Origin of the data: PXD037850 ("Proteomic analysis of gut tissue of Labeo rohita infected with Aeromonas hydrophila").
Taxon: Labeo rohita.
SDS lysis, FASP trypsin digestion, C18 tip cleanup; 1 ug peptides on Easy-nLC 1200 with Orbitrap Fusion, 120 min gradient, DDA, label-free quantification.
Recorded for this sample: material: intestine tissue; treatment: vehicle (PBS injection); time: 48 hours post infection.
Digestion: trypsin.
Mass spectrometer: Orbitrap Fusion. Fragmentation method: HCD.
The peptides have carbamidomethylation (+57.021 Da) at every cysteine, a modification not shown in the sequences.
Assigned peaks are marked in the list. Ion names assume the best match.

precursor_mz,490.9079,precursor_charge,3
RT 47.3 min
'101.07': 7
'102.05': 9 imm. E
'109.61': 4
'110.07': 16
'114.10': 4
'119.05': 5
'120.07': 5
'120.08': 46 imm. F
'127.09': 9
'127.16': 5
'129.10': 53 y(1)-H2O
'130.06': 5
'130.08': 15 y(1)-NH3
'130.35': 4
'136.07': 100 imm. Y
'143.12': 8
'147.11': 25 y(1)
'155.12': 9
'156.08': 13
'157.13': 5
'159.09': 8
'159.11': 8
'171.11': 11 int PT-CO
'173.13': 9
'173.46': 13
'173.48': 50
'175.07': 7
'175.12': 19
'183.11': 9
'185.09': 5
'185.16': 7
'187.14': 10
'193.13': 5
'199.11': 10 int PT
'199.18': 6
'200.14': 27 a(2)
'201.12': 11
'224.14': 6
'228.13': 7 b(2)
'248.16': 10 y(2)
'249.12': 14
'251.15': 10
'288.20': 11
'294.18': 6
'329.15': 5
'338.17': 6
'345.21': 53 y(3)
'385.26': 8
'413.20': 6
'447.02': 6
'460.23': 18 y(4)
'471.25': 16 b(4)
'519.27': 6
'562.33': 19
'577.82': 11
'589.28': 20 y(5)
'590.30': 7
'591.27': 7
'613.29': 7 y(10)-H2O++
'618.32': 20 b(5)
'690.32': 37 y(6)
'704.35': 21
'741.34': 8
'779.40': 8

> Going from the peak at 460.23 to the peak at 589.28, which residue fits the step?
Peak-to-peak difference 129.05; matches glutamate (E), residue mass 129.04.

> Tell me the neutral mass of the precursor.
Computed: 1469.702 Da. Method: (m/z − 1.00728) × 3.

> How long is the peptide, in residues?
Length: 12 residues.

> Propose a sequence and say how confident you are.
NIKDFYTEDPTK (confident, 99%)